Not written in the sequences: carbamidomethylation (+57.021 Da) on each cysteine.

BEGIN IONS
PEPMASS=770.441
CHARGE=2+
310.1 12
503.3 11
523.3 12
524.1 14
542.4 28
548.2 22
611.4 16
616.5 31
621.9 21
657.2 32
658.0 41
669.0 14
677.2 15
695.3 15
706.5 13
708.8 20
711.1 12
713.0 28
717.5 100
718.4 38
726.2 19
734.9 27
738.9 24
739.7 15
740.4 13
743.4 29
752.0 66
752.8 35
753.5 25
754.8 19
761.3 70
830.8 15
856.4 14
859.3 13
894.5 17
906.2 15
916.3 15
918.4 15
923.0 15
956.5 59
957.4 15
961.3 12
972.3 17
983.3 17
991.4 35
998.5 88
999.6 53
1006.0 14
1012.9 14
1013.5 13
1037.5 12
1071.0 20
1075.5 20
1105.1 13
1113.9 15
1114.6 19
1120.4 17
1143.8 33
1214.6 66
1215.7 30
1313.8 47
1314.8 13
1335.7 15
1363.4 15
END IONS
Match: IIVTDPDAVLGGLTR (firm)
Monoisotopic mass: 1538.8668 Da; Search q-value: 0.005; Source protein: S1 motif domain-containing protein (KP509_14G079800, A0A8T2TEP2); Protein positions: 147-161; Neutral mass: 1538.867 Da; Stretches of unproven order: T4-D5, P6-V9, G11-R15
What each peak is:
y5+ 503.3
b5+ 542.4
a6+ 611.4
y6+ 616.5
y13++ 657.2
precursor-H2O++ 761.3
y10+ 998.5
y10+ isotope 999.6
b10+ 1037.5
y12+ 1214.6
y12+ isotope 1215.7
y13+ 1313.8
y13+ isotope 1314.8

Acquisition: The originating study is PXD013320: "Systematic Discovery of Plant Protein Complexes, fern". Organism(s): Ceratopteris richardii. Sample conditions: run type: fraction series; material: frond extract; extract: native extract, size exclusion chromatography. The proteins had been digested by trypsin. Spectra from Orbitrap Fusion. Fragment tolerance: 0.5 m/z.